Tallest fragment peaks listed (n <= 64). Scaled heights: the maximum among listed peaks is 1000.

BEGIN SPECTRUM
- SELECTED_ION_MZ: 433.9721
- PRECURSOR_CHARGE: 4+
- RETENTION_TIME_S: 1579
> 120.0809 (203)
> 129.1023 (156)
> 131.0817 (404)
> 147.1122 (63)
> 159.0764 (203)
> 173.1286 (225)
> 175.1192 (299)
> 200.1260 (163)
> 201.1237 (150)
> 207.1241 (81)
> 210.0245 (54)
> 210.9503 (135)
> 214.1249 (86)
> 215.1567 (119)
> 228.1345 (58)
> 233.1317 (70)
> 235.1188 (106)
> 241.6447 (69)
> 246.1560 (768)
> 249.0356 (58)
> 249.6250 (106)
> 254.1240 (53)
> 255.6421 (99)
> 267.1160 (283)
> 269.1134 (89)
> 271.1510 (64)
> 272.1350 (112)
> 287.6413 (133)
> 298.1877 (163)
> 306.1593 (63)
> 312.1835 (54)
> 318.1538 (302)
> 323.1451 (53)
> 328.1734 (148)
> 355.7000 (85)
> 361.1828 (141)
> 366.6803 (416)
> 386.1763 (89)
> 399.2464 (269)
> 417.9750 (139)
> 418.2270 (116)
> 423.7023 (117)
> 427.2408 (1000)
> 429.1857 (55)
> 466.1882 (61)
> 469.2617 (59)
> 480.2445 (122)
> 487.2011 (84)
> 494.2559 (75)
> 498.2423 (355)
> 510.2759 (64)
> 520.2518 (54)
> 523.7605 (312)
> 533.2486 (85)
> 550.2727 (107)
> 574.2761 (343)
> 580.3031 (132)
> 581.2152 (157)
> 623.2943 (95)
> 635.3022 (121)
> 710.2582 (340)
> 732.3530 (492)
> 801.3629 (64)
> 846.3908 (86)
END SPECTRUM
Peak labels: int(LS-CO) = 173.1286 | y1 = 175.1192 | int(LS) = 201.1237 | int(PH-CO) = 207.1241 | b4(2+) = 214.1249 | int(LN) = 228.1345 | int(PH) = 235.1188 | y2 = 246.1560 | y4(2+) = 249.6250 | b2-NH3 = 254.1240 | b2 = 271.1510 | b5(2+) = 287.6413 | y5(2+) = 318.1538 | b3 = 328.1734 | y3 = 361.1828 | y6(2+) = 366.6803 | a4 = 399.2464 | precursor-CH4SO(4+) = 417.9750 | precursor-CH4SO(4+) 13C = 418.2270 | y7(2+) = 423.7023 | b4 = 427.2408 | y8(2+) = 480.2445 | int(PHHD) = 487.2011 | y4 = 498.2423 | b5-CH4SO = 510.2759 | b14(3+) = 520.2518 | y9(2+) = 523.7605 | b5 = 574.2761 | y10(2+) = 580.3031 | y5 = 635.3022 | y6 = 732.3530 | y7 = 846.3908
Peptide: NRGVM[Oxidation]LSLNPHHDAR
Est. probability: 0.99
PTMs: oxidation on M5
Monoisotopic mass: 1731.8587 Da
Precursor error: +0.3 ppm
Backbone bonds with an ion: 13 of 14
From protein: Large ribosomal subunit protein uL4 C-terminal domain-containing protein (Esi_0454_0002, D7G1N6)
Protein positions: 321-335
Protein's organism: Ectocarpus siliculosus
Precursor neutral mass: 1731.859 Da

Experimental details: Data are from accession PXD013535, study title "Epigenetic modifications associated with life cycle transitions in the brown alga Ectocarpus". The biological source of the sample is Ectocarpus siliculosus. The sample: strain: Ec32; material: histones from isolated nuclei; extract: acid-extracted histones, SDS-PAGE gel band, protease digest. Proteins were subjected to digestion with trypsin. Which instrument and fragmentation? Q Exactive HF-X and HCD.